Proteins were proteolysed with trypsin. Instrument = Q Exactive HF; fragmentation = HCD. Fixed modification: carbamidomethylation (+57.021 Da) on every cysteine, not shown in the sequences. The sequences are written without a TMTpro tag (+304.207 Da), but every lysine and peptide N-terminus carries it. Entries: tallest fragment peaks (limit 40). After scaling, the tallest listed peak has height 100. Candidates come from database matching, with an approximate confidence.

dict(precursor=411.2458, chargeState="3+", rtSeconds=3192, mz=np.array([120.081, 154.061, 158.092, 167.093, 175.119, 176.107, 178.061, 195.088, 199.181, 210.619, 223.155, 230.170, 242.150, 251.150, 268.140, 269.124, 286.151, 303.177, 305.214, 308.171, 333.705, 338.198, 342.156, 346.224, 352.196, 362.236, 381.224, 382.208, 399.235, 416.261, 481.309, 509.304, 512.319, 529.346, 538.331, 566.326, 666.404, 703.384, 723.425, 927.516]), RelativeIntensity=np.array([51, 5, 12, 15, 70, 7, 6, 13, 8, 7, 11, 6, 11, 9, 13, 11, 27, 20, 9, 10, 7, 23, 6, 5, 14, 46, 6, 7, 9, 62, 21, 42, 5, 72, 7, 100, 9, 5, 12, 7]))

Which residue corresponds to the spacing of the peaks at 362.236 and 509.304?
It works out to 147.068, which fits phenylalanine (F) (residue mass 147.068).

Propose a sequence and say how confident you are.
1) GFGHLLQR | secure

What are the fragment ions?
Imm-F (120.081) | y1-NH3 (158.092) | int GH-CO (167.093) | y1 (175.119) | int GH (195.088) | int HL-CO (223.155) | int LQ (242.150) | int HL (251.150) | y2-NH3 (286.151) | y2 (303.177) | tag ion (305.214) | int GHL (308.171) | y5 2+ (333.705) | int FGH (342.156) | b4 2+ (352.196) | b1 (362.236) | y3-NH3 (399.235) | y3 (416.261) | a2 (481.309) | b2 (509.304) | y4-NH3 (512.319) | y4 (529.346) | a3 (538.331) | b3 (566.326) | y5 (666.404) | b4 (703.384) | y6 (723.425)

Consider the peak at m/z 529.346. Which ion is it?
The peak at m/z 529.346 belongs to y4, i.e. the last 4 residues (LLQR), charge 1+.

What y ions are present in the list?
y1, y2, y3, y4, y5 and y6.

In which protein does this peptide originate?
Serine protease inhibitor A3K (Serpina3k, P05545), residues 114 to 121; it is shared, with other genes numbering 6.